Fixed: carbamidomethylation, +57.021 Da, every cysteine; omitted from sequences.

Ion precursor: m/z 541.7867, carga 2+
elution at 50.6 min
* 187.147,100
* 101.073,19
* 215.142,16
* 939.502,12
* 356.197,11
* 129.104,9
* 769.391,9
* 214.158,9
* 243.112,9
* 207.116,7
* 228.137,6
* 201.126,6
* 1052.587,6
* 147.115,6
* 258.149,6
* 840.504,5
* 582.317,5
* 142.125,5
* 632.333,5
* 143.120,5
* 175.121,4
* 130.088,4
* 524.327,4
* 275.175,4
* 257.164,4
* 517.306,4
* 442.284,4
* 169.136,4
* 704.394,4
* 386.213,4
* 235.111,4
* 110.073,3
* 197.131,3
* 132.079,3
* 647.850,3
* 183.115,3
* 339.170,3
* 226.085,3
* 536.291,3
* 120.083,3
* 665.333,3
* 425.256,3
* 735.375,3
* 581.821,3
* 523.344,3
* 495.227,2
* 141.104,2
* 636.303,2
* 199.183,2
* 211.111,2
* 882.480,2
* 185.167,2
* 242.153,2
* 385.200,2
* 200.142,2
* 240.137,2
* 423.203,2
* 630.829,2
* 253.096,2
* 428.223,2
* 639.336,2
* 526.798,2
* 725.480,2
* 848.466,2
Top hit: SFIVTWDSK, 90%
PTMs: none
Formula: C51H75N11O15
Monoisotopic mass: 1081.5444 Da
Share of listed intensity explained: 10%
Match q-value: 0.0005
Protein match: Legume lectin domain (CKN69_03065, A0A7Z8CZQ4)
Protein positions: 395-403
Stretches of unproven order: S1-F2, T5-S8
Ion assignments: 120.083 immonium F | 129.104 y1-H2O | 130.088 y1-NH3 | 147.115 y1 | 207.116 a2 | 235.111 b2 | 636.303 y5 | 735.375 y6 | 848.466 y7
Apparently also in the isolation window: TILNQLGIHDLEQK, 3+, precursor 541.31. Ions: 215.142 b2 | 275.175 y2 | 517.306 y4 | 632.333 y5 | 769.391 y6 | 882.480 y7 | 939.502 y8 | 1052.587 y9

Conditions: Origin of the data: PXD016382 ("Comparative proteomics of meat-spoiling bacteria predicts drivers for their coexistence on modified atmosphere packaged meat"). Sample conditions: material: bacterial cells; medium: meat simulation medium; time: exponential growth phase. Protein cleavage by trypsin. Spectra were acquired by HCD fragmentation; the instrument was Q Exactive HF-X.